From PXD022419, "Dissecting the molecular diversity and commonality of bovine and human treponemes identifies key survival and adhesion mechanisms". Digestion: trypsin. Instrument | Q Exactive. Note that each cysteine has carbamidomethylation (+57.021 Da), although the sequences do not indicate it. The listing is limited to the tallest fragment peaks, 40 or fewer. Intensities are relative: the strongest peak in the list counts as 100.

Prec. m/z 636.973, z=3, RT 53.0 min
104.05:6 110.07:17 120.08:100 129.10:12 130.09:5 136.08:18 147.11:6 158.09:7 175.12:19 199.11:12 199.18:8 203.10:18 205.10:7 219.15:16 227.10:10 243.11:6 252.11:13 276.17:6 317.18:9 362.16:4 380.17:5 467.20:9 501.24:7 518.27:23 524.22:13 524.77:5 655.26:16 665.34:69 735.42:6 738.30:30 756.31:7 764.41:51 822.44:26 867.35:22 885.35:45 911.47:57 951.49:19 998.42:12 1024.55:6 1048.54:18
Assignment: HNQSGMTEIFVFNQTR (high, 99%)
Molecular formula: C82H125N25O26S | Measured neutral mass: 1907.897 Da
Labelled peaks: 120.08 -> Imm-F | 665.34 -> y5 | 911.47 -> y7 | 764.41 -> y6 | 885.35 -> b8 | 738.30 -> b7-18 | 518.27 -> y4 | 867.35 -> b8-18 | 175.12 -> y1 | 110.07 -> Imm-H | 655.26 -> b6 | 524.22 -> b5 | 252.11 -> b2 | 998.42 -> b9 | 467.20 -> b4 | 756.31 -> b7 | 158.09 -> y1-17 | 501.24 -> y4-17 | 1024.55 -> y8 | 243.11 -> int. NQ | 276.17 -> y2 | 104.05 -> Imm-M | 380.17 -> b3 | 362.16 -> b3-18